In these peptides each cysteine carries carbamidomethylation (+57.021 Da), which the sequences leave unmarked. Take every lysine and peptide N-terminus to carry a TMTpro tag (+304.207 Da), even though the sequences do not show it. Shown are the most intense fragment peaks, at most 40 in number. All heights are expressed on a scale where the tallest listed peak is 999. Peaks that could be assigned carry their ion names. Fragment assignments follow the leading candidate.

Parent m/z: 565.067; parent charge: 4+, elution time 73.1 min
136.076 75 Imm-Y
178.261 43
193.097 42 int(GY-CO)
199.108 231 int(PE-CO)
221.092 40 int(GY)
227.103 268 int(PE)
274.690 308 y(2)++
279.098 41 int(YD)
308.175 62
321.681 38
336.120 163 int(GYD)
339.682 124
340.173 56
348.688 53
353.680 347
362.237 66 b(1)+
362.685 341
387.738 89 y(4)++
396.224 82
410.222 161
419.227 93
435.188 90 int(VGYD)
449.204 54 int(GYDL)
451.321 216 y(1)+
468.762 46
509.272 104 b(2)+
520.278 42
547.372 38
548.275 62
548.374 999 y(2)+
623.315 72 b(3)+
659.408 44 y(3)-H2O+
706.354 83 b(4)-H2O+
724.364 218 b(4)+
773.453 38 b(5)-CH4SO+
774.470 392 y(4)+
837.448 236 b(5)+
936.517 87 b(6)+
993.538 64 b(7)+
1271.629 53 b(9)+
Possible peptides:
1. GM[+15.9949]NTLVGYDLVPEPK, probability 99%
Elemental formula: C89[13C]14H167N19[15N]4O30S | Calculated mass: 2256.2321 Da | Explained intensity: 72% | Bonds covered: 11 of 14 | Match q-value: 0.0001 | From protein: Cytochrome c oxidase subunit 5A, mitochondrial (Cox5a, P12787) | Location: 69-83 | Neutral mass: 2256.239 Da

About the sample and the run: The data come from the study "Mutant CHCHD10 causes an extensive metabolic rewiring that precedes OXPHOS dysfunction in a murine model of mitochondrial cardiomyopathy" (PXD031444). The sample was prepared from Mus musculus. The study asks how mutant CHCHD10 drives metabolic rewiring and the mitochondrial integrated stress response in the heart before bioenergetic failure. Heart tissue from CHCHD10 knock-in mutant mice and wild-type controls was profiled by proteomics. Sample conditions: material: heart. Protease: trypsin. The fragmentation method was HCD, and the measurements were made on Orbitrap Fusion Lumos.